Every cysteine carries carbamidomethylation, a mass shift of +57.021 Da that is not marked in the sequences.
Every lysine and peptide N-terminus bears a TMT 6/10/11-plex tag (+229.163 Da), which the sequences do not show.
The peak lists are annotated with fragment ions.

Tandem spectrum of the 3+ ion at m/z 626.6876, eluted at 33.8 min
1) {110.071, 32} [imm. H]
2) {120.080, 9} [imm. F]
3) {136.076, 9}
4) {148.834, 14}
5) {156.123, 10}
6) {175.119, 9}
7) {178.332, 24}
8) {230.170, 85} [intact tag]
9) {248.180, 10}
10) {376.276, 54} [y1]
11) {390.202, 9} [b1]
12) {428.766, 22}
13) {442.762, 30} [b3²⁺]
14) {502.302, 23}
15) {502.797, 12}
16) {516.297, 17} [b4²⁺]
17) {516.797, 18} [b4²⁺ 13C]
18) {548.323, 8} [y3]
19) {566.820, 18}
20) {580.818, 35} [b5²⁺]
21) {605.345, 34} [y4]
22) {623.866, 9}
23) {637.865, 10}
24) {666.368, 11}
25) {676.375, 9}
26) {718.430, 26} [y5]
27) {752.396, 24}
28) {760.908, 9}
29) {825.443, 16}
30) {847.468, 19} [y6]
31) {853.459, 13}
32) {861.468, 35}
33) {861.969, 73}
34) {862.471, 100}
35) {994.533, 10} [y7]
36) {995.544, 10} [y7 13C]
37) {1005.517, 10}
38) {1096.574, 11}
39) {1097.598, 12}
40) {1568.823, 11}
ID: CKHFELGGDK 0.99
Formula: C75[13C]12H139N18[15N]3O22S; Calculated mass: 1877.0438 Da; Mass error: -1.5 ppm; Explained intensity: 44%; Precursor neutral mass: 1877.041 Da; Residues whose order the peaks leave open: K2-H3, G8-D9

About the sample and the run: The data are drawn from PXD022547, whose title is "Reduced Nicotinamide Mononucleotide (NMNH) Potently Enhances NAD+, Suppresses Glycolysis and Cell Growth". Biological source: Homo sapiens. The sample: material: cultured cells. The protease used was trypsin. Instrument and fragmentation method: Orbitrap Fusion Lumos, HCD.